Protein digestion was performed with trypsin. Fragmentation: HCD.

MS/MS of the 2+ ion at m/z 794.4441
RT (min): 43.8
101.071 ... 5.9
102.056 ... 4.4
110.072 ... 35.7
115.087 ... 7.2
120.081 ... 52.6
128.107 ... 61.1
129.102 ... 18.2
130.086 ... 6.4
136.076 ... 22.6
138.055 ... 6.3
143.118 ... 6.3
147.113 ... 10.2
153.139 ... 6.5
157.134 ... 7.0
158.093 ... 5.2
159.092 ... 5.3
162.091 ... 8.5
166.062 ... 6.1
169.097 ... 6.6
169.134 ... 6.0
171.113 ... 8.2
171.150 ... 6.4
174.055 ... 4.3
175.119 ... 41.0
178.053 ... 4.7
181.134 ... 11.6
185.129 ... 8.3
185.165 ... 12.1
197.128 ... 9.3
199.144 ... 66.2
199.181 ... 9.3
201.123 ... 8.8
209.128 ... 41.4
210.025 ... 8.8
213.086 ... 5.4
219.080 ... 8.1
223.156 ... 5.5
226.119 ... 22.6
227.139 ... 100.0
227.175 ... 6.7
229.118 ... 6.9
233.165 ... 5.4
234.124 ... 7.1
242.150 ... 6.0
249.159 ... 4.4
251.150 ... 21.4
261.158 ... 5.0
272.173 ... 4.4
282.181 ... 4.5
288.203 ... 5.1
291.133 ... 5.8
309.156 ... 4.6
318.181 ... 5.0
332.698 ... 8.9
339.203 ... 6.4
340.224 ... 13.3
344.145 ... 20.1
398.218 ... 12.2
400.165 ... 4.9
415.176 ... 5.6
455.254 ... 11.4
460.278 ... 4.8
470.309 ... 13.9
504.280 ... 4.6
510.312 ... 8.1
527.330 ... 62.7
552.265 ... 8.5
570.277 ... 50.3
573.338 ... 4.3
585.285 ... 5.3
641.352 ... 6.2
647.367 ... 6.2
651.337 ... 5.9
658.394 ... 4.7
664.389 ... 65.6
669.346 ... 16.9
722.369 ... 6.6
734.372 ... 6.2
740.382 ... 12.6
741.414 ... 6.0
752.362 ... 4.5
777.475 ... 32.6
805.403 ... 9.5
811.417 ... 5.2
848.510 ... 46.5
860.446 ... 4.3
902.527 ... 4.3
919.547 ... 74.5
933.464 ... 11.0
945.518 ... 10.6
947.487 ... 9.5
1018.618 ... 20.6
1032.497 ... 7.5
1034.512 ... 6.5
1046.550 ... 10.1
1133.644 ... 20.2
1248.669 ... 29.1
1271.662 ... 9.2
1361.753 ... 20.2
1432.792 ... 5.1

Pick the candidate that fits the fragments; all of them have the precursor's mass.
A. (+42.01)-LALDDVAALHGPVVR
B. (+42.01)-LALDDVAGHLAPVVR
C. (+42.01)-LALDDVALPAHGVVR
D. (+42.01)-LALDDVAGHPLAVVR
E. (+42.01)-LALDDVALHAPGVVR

Answer: A

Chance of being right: 99%
Fragment assignments:
mz,ion
110.072,immonium H
128.107,a(1)
143.118,internal VA-CO
157.134,internal AL-CO
158.093,y(1)-NH3
169.134,internal PV-CO
171.113,internal VA
175.119,y(1)
185.129,internal AL
197.128,internal PV
199.144,a(2)
201.123,internal LD-CO
209.128,b(2)-H2O
223.156,internal LH-CO
227.139,b(2)
229.118,internal LD
242.150,internal VAA
251.150,internal LH
340.224,b(3)
344.145,internal LDD
455.254,b(4)
460.278,y(9) 2+
470.309,y(4)
527.330,y(5)
552.265,b(5)-H2O
570.277,b(5)
641.352,a(6)
647.367,y(6)-NH3
651.337,b(6)-H2O
664.389,y(6)
669.346,b(6)
722.369,b(7)-H2O
740.382,b(7)
777.475,y(7)
811.417,b(8)
848.510,y(8)
902.527,y(9)-NH3
919.547,y(9)
1018.618,y(10)
1133.644,y(11)
1248.669,y(12)
1361.753,y(13)
1432.792,y(14)